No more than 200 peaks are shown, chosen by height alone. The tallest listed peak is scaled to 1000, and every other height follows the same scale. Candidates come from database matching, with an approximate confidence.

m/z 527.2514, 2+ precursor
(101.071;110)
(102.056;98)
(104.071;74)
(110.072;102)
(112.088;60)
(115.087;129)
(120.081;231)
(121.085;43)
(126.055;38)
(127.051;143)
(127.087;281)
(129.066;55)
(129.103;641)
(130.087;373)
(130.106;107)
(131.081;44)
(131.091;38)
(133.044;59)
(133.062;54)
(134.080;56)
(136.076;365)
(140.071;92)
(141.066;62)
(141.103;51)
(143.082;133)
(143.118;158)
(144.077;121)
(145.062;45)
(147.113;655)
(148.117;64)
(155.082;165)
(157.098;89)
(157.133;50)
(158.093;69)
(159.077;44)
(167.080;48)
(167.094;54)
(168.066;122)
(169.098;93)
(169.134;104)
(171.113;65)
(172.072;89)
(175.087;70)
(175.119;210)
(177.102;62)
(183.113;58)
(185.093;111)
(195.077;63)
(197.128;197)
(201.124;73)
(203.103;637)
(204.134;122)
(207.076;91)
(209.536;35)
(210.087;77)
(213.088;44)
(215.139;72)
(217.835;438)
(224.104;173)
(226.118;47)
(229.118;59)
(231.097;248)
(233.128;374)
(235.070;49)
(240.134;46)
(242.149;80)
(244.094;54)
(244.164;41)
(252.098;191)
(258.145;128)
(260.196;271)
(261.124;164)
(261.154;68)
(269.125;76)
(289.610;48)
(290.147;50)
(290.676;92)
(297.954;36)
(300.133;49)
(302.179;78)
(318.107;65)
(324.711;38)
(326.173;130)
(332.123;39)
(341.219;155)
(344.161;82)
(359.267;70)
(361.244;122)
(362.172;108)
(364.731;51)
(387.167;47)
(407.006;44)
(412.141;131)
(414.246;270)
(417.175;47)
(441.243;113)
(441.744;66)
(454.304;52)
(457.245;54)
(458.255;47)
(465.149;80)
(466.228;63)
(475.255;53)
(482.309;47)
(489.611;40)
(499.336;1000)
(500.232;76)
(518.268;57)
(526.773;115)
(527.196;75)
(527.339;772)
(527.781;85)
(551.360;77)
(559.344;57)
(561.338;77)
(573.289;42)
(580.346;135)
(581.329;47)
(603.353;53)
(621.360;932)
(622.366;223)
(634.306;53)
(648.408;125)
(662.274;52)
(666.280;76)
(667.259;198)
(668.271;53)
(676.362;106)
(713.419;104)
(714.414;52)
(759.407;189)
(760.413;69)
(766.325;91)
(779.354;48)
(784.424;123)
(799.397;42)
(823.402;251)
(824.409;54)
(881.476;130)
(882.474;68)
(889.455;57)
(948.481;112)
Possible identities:
1. TEM(+15.99)DW(+15.99)VLK, 90%
PTMs: oxidation on M3 and oxidation on W5; Molecular formula: C46H72N10O16S; Theoretical neutral mass: 1052.4848 Da; Taxon: Homo sapiens; Measured neutral mass: 1052.488 Da; Order not shown by the fragments: T1-E2
Fragment assignments: y1 +K (147.11) | y2 +L (260.20) | y3 +V (359.27) | y4 +W(+15.99) (561.34) | y5 +D (676.36) | y6 +M(+15.99) (823.40) | b2 +TE (231.10) | y1-H2O (129.10) | y1-NH3 (130.09) | y6-CH4SO (759.41) | b2-H2O (213.09) | a2 (203.10) | immonium E (102.06) | y1-H2O M+1 (130.11) | y1-NH3 M+1 (131.09) | y1 M+1 (148.12) | y6-CH4SO M+1 (760.41) | y6 M+1 (824.41)

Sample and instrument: Material from Homo sapiens was analysed. Sample conditions: material: CD4+ T helper cells (TH0 culture); treatment: UV crosslinking; extract: oligo-dT RNA interactome capture eluate, RNase treated. Proteins were proteolysed with trypsin. Note that the data were acquired on Q Exactive HF with HCD fragmentation.